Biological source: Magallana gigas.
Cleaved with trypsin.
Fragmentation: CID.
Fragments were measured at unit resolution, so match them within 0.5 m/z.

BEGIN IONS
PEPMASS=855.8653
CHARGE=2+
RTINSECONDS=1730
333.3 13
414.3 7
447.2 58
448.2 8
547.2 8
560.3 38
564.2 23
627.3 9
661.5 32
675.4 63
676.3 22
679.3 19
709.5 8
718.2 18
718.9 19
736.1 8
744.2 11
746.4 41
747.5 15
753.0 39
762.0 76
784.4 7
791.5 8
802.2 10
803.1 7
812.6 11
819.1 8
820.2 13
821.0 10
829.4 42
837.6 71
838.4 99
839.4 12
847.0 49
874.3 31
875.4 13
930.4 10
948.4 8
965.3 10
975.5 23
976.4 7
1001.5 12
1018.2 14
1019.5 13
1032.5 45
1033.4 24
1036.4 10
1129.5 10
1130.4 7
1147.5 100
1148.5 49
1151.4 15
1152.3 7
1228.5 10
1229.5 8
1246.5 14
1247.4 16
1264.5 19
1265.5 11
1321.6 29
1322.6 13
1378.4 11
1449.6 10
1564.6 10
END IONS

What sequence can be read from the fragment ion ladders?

The precursor ion (m/z 855.8653, charge 2+) has a neutral mass of 1709.716 Da.

y series from the C-terminal end, starting value H2O + H+ (19.018):
y ion 333.3: +314.3 = a gap, perhaps K/Q + W
y ion 447.2: +113.9 = N
y ion 560.3: +113.1 = L/I
y ion 675.4: +115.1 = D
y ion 746.4: +71.0 = A
y ion 875.4: +129.0 = E
y ion 1033.4: +158.0 = a gap, perhaps A + S, or G + T
y ion 1147.5: +114.1 = N
y ion 1321.6: +174.1 = a mass that would fit S + S
The whole peptide (MH+) lies 389.1 above the last y ion, matching a gap that this step does not resolve

b ladder, starting at 1.007 for a proton, read from the N-terminus:
b ion 564.2: +563.2 = a gap that this step does not resolve
b ion 965.3: +401.1 = a gap that this step does not resolve
b ion 1036.4: +71.1 = A
b ion 1151.4: +115.0 = D
b ion 1264.5: +113.1 = L/I
b ion 1378.4: +113.9 = N
b ion 1449.6: +71.2 = A
b ion 1564.6: +115.0 = D
From the last b ion to the whole peptide (MH+ - H2O): 128.1 = K/Q

From these steps alone: [389.1][174.1]N[158.0]EADLNAD(K/Q). Any L could be I.

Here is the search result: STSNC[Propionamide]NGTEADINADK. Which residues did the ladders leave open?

Gap 389.1 -> STSN (389.155)
Gap 174.1 -> C[Propionamide] (174.046)
Gap 158.0 -> GT (158.069)
Peptide mass: 1709.716 Da (calculated).

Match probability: 90%
Fragment annotation: 1147.5 -> y(11), 762.0 -> y(14)^2+, 675.4 -> y(6), 447.2 -> y(4), 847.0 -> precursor-H2O^2+, 1148.5 -> y(11) isotope, 746.4 -> y(7), 753.0 -> y(14)-H2O^2+, 560.3 -> y(5), 661.5 -> y(12)^2+, 1321.6 -> y(12), 1033.4 -> y(10), 564.2 -> b(5), 676.3 -> y(6) isotope, 1264.5 -> b(12), 718.2 -> b(7)-NH3, 1247.4 -> b(12)-NH3, 747.5 -> y(7) isotope, 1151.4 -> b(11), 1246.5 -> b(12)-H2O, 333.3 -> y(3), 1322.6 -> y(12) isotope, 875.4 -> y(8), 1019.5 -> b(10)-NH3, 1378.4 -> b(13), 812.6 -> y(15)^2+, 1265.5 -> b(12) isotope, 1036.4 -> b(10), 1129.5 -> y(11)-H2O, 1564.6 -> b(15), 1449.6 -> b(14), 965.3 -> b(9), 948.4 -> b(9)-NH3, 547.2 -> b(5)-NH3, 448.2 -> y(4) isotope, 1152.3 -> b(11) isotope, 1130.4 -> y(11)-H2O isotope